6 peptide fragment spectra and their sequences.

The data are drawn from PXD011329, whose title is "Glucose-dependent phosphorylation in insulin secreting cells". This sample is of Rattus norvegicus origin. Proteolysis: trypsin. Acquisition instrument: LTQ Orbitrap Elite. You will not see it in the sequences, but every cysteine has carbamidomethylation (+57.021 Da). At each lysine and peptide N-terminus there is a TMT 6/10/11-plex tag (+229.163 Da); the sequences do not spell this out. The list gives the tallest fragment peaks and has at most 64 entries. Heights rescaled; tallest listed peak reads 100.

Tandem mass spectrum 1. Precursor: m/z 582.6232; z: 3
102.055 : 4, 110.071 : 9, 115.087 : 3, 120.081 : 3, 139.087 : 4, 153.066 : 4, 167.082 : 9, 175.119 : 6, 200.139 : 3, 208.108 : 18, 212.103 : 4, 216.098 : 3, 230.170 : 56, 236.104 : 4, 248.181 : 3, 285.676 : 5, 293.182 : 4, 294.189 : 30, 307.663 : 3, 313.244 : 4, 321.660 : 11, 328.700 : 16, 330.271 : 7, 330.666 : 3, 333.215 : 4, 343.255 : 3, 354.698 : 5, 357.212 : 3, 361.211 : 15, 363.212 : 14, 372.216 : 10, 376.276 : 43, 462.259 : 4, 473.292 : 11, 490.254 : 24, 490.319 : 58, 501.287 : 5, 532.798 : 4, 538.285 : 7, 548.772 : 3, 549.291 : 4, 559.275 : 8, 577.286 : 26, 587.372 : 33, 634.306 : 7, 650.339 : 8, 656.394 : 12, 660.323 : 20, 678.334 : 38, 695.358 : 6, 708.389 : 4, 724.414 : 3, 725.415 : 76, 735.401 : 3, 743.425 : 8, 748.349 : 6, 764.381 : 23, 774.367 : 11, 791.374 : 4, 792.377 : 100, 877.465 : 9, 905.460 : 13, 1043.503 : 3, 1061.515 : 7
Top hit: MESTNLSS(ph)PNK 98%
PTMs: phosphorylation on S8; Mass error: +0.3 ppm; Protein match: Crystallin beta-gamma domain containing 3 (Crybg3, M0RDY6); Position in protein: 441-451
Fragment annotation:
102.055 : 4 (imm. E), 110.071 : 9 (?), 115.087 : 3 (?), 120.081 : 3 (?), 139.087 : 4 (?), 153.066 : 4 (?), 167.082 : 9 (?), 175.119 : 6 (?), 200.139 : 3 (?), 208.108 : 18 (?), 212.103 : 4 (internal PN), 216.098 : 3 (internal TN), 230.170 : 56 (whole tag), 236.104 : 4 (?), 248.181 : 3 (?), 285.676 : 5 (y3-NH3(2+)), 293.182 : 4 (?), 294.189 : 30 (y3(2+)), 307.663 : 3 (?), 313.244 : 4 (?), 321.660 : 11 (?), 328.700 : 16 (y4-H3PO4(2+)), 330.271 : 7 (?), 330.666 : 3 (?), 333.215 : 4 (a1), 343.255 : 3 (?), 354.698 : 5 (?), 357.212 : 3 (?), 361.211 : 15 (b1), 363.212 : 14 (?), 372.216 : 10 (y5-H3PO4(2+)), 376.276 : 43 (y1), 462.259 : 4 (a2), 473.292 : 11 (y2-NH3), 490.254 : 24 (b2), 490.319 : 58 (y2), 501.287 : 5 (?), 532.798 : 4 (?), 538.285 : 7 (?), 548.772 : 3 (?), 549.291 : 4 (a3), 559.275 : 8 (b3-H2O), 577.286 : 26 (b3), 587.372 : 33 (y3), 634.306 : 7 (?), 650.339 : 8 (a4), 656.394 : 12 (y4-H3PO4), 660.323 : 20 (b4-H2O), 678.334 : 38 (b4), 695.358 : 6 (?), 708.389 : 4 (?), 724.414 : 3 (?), 725.415 : 76 (?), 735.401 : 3 (?), 743.425 : 8 (y5-H3PO4), 748.349 : 6 (?), 764.381 : 23 (a5), 774.367 : 11 (b5-H2O), 791.374 : 4 (?), 792.377 : 100 (b5), 877.465 : 9 (a6), 905.460 : 13 (b6), 1043.503 : 3 (?), 1061.515 : 7 (b8-H3PO4)

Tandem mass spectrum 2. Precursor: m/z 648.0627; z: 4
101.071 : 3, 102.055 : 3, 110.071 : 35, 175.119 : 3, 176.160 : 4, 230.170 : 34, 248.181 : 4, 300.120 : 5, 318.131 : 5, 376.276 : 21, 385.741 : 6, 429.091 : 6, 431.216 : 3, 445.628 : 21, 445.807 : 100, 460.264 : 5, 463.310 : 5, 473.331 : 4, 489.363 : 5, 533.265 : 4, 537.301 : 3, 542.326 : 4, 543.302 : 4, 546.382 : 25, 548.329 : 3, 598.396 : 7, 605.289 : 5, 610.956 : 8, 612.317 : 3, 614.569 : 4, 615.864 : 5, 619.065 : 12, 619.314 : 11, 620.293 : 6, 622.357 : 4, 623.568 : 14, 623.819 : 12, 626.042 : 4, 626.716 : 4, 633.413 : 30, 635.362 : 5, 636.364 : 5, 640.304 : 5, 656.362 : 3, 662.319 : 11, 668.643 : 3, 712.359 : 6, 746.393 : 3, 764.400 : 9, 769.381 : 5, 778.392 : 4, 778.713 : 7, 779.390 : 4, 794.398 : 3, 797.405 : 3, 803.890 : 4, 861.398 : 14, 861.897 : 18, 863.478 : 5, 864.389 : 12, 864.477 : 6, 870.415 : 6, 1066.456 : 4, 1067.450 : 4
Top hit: TESDSDSDKNS(ph)DHSGLK 95%
PTMs: phosphorylation on S11; Mass error: +0.2 ppm
Fragment annotation:
101.071 : 3 (?), 102.055 : 3 (imm. E), 110.071 : 35 (imm. H), 175.119 : 3 (?), 176.160 : 4 (?), 230.170 : 34 (whole tag), 248.181 : 4 (?), 300.120 : 5 (?), 318.131 : 5 (?), 376.276 : 21 (y1), 385.741 : 6 (y5(2+)), 429.091 : 6 (?), 431.216 : 3 (?), 445.628 : 21 (?), 445.807 : 100 (?), 460.264 : 5 (b2), 463.310 : 5 (?), 473.331 : 4 (?), 489.363 : 5 (y2), 533.265 : 4 (?), 537.301 : 3 (?), 542.326 : 4 (?), 543.302 : 4 (?), 546.382 : 25 (y3), 548.329 : 3 (?), 598.396 : 7 (?), 605.289 : 5 (?), 610.956 : 8 (?), 612.317 : 3 (?), 614.569 : 4 (?), 615.864 : 5 (?), 619.065 : 12 (?), 619.314 : 11 (?), 620.293 : 6 (?), 622.357 : 4 (?), 623.568 : 14 (parent-H3PO4(4+)), 623.819 : 12 (parent-H3PO4(4+) iso1), 626.042 : 4 (?), 626.716 : 4 (?), 633.413 : 30 (y4), 635.362 : 5 (?), 636.364 : 5 (?), 640.304 : 5 (?), 656.362 : 3 (?), 662.319 : 11 (b4), 668.643 : 3 (?), 712.359 : 6 (b9(2+)), 746.393 : 3 (?), 764.400 : 9 (?), 769.381 : 5 (b10(2+)), 778.392 : 4 (?), 778.713 : 7 (?), 779.390 : 4 (?), 794.398 : 3 (?), 797.405 : 3 (?), 803.890 : 4 (b11-H3PO4(2+)), 861.398 : 14 (b12-H3PO4(2+)), 861.897 : 18 (b12-H3PO4(2+) iso1), 863.478 : 5 (?), 864.389 : 12 (b6), 864.477 : 6 (?), 870.415 : 6 (?), 1066.456 : 4 (b8), 1067.450 : 4 (b8 iso1)

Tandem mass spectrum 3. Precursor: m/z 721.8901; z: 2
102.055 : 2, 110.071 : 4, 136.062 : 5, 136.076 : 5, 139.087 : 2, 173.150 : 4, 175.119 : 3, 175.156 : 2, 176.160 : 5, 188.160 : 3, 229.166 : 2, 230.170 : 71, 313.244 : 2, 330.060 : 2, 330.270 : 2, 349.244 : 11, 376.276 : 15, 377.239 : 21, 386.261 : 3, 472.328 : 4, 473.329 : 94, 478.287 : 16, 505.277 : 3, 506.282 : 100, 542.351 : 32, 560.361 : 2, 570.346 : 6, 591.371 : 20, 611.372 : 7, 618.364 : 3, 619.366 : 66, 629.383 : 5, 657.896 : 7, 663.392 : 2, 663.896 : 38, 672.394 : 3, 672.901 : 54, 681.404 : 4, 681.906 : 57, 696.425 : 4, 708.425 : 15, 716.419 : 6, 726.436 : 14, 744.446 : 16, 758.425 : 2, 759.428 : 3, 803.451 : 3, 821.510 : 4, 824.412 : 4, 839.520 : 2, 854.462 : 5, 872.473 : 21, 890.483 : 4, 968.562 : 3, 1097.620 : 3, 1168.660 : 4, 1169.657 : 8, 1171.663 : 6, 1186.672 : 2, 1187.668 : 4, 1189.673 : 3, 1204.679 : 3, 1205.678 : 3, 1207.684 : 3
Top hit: FEIPSS(ph)PK 95%
PTMs: phosphorylation on S6; Mass error: +2.3 ppm; Protein match: GRAM domain-containing protein 2B (Gramd2b, Q5FVG8); Position in protein: 15-22
Fragment annotation:
102.055 : 2 (imm. E), 110.071 : 4 (?), 136.062 : 5 (?), 136.076 : 5 (?), 139.087 : 2 (?), 173.150 : 4 (?), 175.119 : 3 (?), 175.156 : 2 (?), 176.160 : 5 (?), 188.160 : 3 (?), 229.166 : 2 (?), 230.170 : 71 (whole tag), 313.244 : 2 (?), 330.060 : 2 (?), 330.270 : 2 (?), 349.244 : 11 (a1), 376.276 : 15 (y1), 377.239 : 21 (b1), 386.261 : 3 (?), 472.328 : 4 (?), 473.329 : 94 (y2), 478.287 : 16 (a2), 505.277 : 3 (?), 506.282 : 100 (b2), 542.351 : 32 (y3-H3PO4), 560.361 : 2 (?), 570.346 : 6 (?), 591.371 : 20 (a3), 611.372 : 7 (?), 618.364 : 3 (?), 619.366 : 66 (b3), 629.383 : 5 (y4-H3PO4), 657.896 : 7 (?), 663.392 : 2 (?), 663.896 : 38 (?), 672.394 : 3 (?), 672.901 : 54 (parent-H3PO4(2+)), 681.404 : 4 (?), 681.906 : 57 (?), 696.425 : 4 (?), 708.425 : 15 (?), 716.419 : 6 (b4), 726.436 : 14 (y5-H3PO4), 744.446 : 16 (?), 758.425 : 2 (?), 759.428 : 3 (?), 803.451 : 3 (b5), 821.510 : 4 (?), 824.412 : 4 (y5), 839.520 : 2 (y6-H3PO4), 854.462 : 5 (?), 872.473 : 21 (b6-H3PO4), 890.483 : 4 (?), 968.562 : 3 (y7-H3PO4), 1097.620 : 3 (?), 1168.660 : 4 (?), 1169.657 : 8 (?), 1171.663 : 6 (?), 1186.672 : 2 (?), 1187.668 : 4 (?), 1189.673 : 3 (?), 1204.679 : 3 (?), 1205.678 : 3 (?), 1207.684 : 3 (?)

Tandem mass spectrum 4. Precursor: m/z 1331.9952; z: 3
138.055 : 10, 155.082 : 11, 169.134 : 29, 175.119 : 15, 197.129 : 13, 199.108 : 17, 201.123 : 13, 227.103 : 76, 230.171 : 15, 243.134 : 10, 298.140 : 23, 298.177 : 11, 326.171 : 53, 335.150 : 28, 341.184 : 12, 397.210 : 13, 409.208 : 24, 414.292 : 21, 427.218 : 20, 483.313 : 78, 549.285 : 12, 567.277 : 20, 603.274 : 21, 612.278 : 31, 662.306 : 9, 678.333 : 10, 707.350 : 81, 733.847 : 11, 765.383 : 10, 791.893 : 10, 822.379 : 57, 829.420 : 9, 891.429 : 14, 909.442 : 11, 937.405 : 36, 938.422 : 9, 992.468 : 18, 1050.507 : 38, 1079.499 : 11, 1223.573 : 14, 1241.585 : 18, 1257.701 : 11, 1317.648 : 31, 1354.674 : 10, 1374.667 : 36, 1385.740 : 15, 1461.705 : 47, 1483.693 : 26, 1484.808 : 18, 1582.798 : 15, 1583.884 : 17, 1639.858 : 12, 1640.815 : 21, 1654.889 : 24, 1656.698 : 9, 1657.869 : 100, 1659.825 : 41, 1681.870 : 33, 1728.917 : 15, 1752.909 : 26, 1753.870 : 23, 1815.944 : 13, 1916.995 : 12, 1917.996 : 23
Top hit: LAS(ph)PSGSTSSGLEVVAPEVTSAPVSGPGILDDSATICR 98%
PTMs: phosphorylation on S3; Mass error: +3.6 ppm
Fragment annotation:
138.055 : 10 (?), 155.082 : 11 (internal GP), 169.134 : 29 (internal PV-CO), 175.119 : 15 (y1), 197.129 : 13 (internal PV), 199.108 : 17 (internal PE-CO), 201.123 : 13 (internal VT), 227.103 : 76 (internal PE), 230.171 : 15 (whole tag), 243.134 : 10 (internal LE), 298.140 : 23 (internal APE), 298.177 : 11 (?), 326.171 : 53 (internal PEV), 335.150 : 28 (y2), 341.184 : 12 (internal PVSG), 397.210 : 13 (internal VAPE), 409.208 : 24 (?), 414.292 : 21 (b2), 427.218 : 20 (internal PEVT), 483.313 : 78 (b3-H3PO4), 549.285 : 12 (y4), 567.277 : 20 (?), 603.274 : 21 (?), 612.278 : 31 (?), 662.306 : 9 (?), 678.333 : 10 (?), 707.350 : 81 (y6), 733.847 : 11 (?), 765.383 : 10 (b5), 791.893 : 10 (?), 822.379 : 57 (y7), 829.420 : 9 (y16(2+)), 891.429 : 14 (b7-H2O), 909.442 : 11 (b7), 937.405 : 36 (y8), 938.422 : 9 (?), 992.468 : 18 (b8-H2O), 1050.507 : 38 (?), 1079.499 : 11 (b9-H2O), 1223.573 : 14 (?), 1241.585 : 18 (?), 1257.701 : 11 (?), 1317.648 : 31 (y12), 1354.674 : 10 (?), 1374.667 : 36 (y13), 1385.740 : 15 (?), 1461.705 : 47 (y14), 1483.693 : 26 (b13), 1484.808 : 18 (?), 1582.798 : 15 (?), 1583.884 : 17 (?), 1639.858 : 12 (?), 1640.815 : 21 (y16-NH3), 1654.889 : 24 (b16-H3PO4), 1656.698 : 9 (?), 1657.869 : 100 (?), 1659.825 : 41 (?), 1681.870 : 33 (?), 1728.917 : 15 (?), 1752.909 : 26 (?), 1753.870 : 23 (?), 1815.944 : 13 (?), 1916.995 : 12 (?), 1917.996 : 23 (?)

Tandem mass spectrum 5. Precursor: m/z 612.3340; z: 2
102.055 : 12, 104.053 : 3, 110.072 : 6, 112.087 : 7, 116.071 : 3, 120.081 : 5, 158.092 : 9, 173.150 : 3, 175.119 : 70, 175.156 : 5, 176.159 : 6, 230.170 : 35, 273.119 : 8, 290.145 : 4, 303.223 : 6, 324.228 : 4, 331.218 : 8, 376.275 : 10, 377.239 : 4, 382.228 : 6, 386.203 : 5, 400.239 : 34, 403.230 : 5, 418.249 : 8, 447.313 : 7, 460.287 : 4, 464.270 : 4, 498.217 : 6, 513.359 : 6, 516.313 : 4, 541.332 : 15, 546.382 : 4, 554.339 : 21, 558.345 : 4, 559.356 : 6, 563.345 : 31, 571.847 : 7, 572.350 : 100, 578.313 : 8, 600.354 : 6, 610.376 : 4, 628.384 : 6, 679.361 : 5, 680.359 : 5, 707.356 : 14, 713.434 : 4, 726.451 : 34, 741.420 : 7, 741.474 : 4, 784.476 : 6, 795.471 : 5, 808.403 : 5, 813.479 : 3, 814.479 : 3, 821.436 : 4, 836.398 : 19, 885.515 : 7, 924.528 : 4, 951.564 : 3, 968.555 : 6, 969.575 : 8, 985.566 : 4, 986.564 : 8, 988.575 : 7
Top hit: TS(ph)PLLLDR 99%
PTMs: phosphorylation on S2; Mass error: +0.7 ppm
Fragment annotation:
102.055 : 12 (?), 104.053 : 3 (?), 110.072 : 6 (?), 112.087 : 7 (imm. R-NH3), 116.071 : 3 (?), 120.081 : 5 (?), 158.092 : 9 (y1-NH3), 173.150 : 3 (?), 175.119 : 70 (y1), 175.156 : 5 (?), 176.159 : 6 (?), 230.170 : 35 (whole tag), 273.119 : 8 (y2-NH3), 290.145 : 4 (y2), 303.223 : 6 (a1), 324.228 : 4 (internal PLL), 331.218 : 8 (b1), 376.275 : 10 (?), 377.239 : 4 (?), 382.228 : 6 (?), 386.203 : 5 (y3-NH3), 400.239 : 34 (b2-H3PO4), 403.230 : 5 (y3), 418.249 : 8 (?), 447.313 : 7 (?), 460.287 : 4 (?), 464.270 : 4 (?), 498.217 : 6 (b2), 513.359 : 6 (?), 516.313 : 4 (y4), 541.332 : 15 (?), 546.382 : 4 (?), 554.339 : 21 (?), 558.345 : 4 (?), 559.356 : 6 (?), 563.345 : 31 (parent-H3PO4(2+)), 571.847 : 7 (?), 572.350 : 100 (?), 578.313 : 8 (?), 600.354 : 6 (?), 610.376 : 4 (b4-H3PO4), 628.384 : 6 (?), 679.361 : 5 (?), 680.359 : 5 (?), 707.356 : 14 (?), 713.434 : 4 (?), 726.451 : 34 (y6), 741.420 : 7 (?), 741.474 : 4 (?), 784.476 : 6 (?), 795.471 : 5 (y7-H3PO4), 808.403 : 5 (?), 813.479 : 3 (?), 814.479 : 3 (?), 821.436 : 4 (b5), 836.398 : 19 (?), 885.515 : 7 (?), 924.528 : 4 (?), 951.564 : 3 (b7-H3PO4), 968.555 : 6 (?), 969.575 : 8 (?), 985.566 : 4 (?), 986.564 : 8 (?), 988.575 : 7 (?)

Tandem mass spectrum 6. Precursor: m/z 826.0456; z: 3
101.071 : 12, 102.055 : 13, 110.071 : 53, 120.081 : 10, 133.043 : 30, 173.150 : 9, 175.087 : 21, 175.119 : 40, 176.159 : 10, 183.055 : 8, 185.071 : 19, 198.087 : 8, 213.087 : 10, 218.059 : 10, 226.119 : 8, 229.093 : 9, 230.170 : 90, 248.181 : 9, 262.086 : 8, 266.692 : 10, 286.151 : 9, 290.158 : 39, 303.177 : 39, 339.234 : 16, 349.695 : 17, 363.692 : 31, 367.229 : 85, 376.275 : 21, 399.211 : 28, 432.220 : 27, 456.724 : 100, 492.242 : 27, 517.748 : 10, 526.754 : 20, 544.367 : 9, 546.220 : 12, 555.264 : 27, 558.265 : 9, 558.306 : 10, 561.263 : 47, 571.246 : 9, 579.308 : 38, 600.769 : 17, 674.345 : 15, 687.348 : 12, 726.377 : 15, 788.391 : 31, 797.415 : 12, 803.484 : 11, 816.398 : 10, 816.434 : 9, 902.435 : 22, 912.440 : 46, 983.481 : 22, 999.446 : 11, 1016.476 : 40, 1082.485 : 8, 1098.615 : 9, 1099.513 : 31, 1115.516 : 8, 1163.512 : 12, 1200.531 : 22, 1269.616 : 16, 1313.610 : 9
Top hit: HPDFADACGLM(ox)NNNIEEQR 99%
PTMs: oxidation on M11; Mass error: +1.6 ppm; Protein match: Dynamin-1-like protein (Dnm1l, O35303); Position in protein: 511-529
Fragment annotation:
101.071 : 12 (imm. Q), 102.055 : 13 (imm. E), 110.071 : 53 (imm. H), 120.081 : 10 (imm. F), 133.043 : 30 (imm. C(cam)), 173.150 : 9 (?), 175.087 : 21 (?), 175.119 : 40 (y1), 176.159 : 10 (?), 183.055 : 8 (?), 185.071 : 19 (?), 198.087 : 8 (?), 213.087 : 10 (internal PD), 218.059 : 10 (internal CG), 226.119 : 8 (?), 229.093 : 9 (internal NN), 230.170 : 90 (whole tag), 248.181 : 9 (?), 262.086 : 8 (internal M(ox)N), 266.692 : 10 (?), 286.151 : 9 (y2-NH3), 290.158 : 39 (b3(2+)), 303.177 : 39 (y2), 339.234 : 16 (a1), 349.695 : 17 (?), 363.692 : 31 (b4(2+)), 367.229 : 85 (b1), 376.275 : 21 (?), 399.211 : 28 (b5(2+)), 432.220 : 27 (y3), 456.724 : 100 (b6(2+)), 492.242 : 27 (b7(2+)), 517.748 : 10 (?), 526.754 : 20 (?), 544.367 : 9 (?), 546.220 : 12 (internal PDFAD), 555.264 : 27 (?), 558.265 : 9 (?), 558.306 : 10 (?), 561.263 : 47 (y4), 571.246 : 9 (?), 579.308 : 38 (b3), 600.769 : 17 (b9(2+)), 674.345 : 15 (y5), 687.348 : 12 (?), 726.377 : 15 (b4), 788.391 : 31 (y6), 797.415 : 12 (b5), 803.484 : 11 (?), 816.398 : 10 (?), 816.434 : 9 (?), 902.435 : 22 (y7), 912.440 : 46 (b6), 983.481 : 22 (b7), 999.446 : 11 (y8-NH3), 1016.476 : 40 (y8), 1082.485 : 8 (?), 1098.615 : 9 (?), 1099.513 : 31 (y9-CH4SO), 1115.516 : 8 (?), 1163.512 : 12 (y9), 1200.531 : 22 (b9), 1269.616 : 16 (y11-CH4SO), 1313.610 : 9 (b10)